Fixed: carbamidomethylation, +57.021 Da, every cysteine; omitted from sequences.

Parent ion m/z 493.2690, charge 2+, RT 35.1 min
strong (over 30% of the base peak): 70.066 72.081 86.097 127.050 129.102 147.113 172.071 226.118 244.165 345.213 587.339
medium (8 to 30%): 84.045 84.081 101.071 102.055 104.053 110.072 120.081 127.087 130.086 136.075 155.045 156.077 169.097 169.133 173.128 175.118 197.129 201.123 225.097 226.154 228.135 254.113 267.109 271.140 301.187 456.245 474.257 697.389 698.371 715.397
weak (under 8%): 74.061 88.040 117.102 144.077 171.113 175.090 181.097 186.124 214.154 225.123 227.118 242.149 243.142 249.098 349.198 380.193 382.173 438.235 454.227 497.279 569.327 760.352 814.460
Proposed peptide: GNVQIETPK - 99%
Mods: none | Formula: C42H72N12O15 | Theoretical neutral mass: 984.5240 Da | Precursor error: -0.6 ppm | Bond coverage: 7 of 8 | Precursor neutral mass: 984.523 Da
Peak assignments: y1 = 147.113, y2 = 244.165, y3 = 345.213, y4 = 474.257, y5 = 587.339, y6 = 715.397, y7 = 814.460, b2 = 172.071, b3 = 271.140, y1-H2O = 129.102, y1-NH3 = 130.086, y2-H2O = 226.154, y4-H2O = 456.245, y5-H2O = 569.327, y6-H2O = 697.389, y6-NH3 = 698.371, y6-H2O++ = 349.198, b2-NH3 = 155.045, b3-NH3 = 254.113, b4-NH3 = 382.173, a2 = 144.077, a3 = 243.142, internal-QI-CO = 214.154, internal-VQ = 228.135, internal-QI = 242.149, Imm-P = 70.066, Imm-V = 72.081, Imm-T = 74.061, Imm-E-H2O = 84.045, Imm-K-NH3 = 84.081, Imm-L/I = 86.097, Imm-Q = 101.071, Imm-E = 102.055

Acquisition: Multi-omics study (metagenomics, metatranscriptomics, metabolomics and metaproteomics) of fecal microbiomes from people with Parkinson's disease, people with idiopathic REM sleep behaviour disorder (a prodrome of Parkinson's disease) and healthy controls. These runs are label-free metaproteomics of stool samples, aimed at functional differences of the gut microbiome between the groups. enzyme=trypsin. The instrument in this experiment was Q Exactive HF.